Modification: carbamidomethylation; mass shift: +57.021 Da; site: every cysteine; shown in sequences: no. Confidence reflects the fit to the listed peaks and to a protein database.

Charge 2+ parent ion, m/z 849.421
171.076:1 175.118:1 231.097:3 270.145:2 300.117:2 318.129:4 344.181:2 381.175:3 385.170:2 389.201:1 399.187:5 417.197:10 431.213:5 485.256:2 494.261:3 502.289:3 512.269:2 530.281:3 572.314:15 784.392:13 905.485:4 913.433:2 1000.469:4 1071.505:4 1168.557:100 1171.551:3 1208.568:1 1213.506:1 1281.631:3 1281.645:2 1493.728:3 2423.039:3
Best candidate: VSTEIPASEPDGPSVGR
Posterior probability: 99%
Formula: C71H116N20O28
Calculated monoisotopic mass: 1696.8268 Da
Share of listed intensity explained: 89%
Bonds covered: 8 of 16
Protein: Microtubule-associated protein tau (MAPT, P10636)
Location: 275-291
Matched peaks: 175.118 is y1 | 231.097 is internal TE | 270.145 is b3-H2O | 300.117 is internal STE-H2O | 318.129 is internal STE | 344.181 is internal TEI | 385.170 is internal PASE | 389.201 is a4 | 399.187 is b4-H2O | 417.197 is b4 | 431.213 is internal STEI | 502.289 is a5 | 512.269 is b5-H2O | 530.281 is b5 | 572.314 is y6 | 784.392 is y8 | 913.433 is y9 | 1000.469 is y10 | 1071.505 is y11 | 1168.557 is y12 | 1281.645 is y13 | 1493.728 is y15-H2O

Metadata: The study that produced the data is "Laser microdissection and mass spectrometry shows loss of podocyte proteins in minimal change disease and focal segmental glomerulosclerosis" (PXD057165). The sample analysed here came from Homo sapiens. Conditions of this sample: material: kidney glomeruli (laser-microdissected, FFPE biopsy); clinical group: membranous nephropathy. Enzyme used for proteolysis: trypsin. Which instrument? Q Exactive.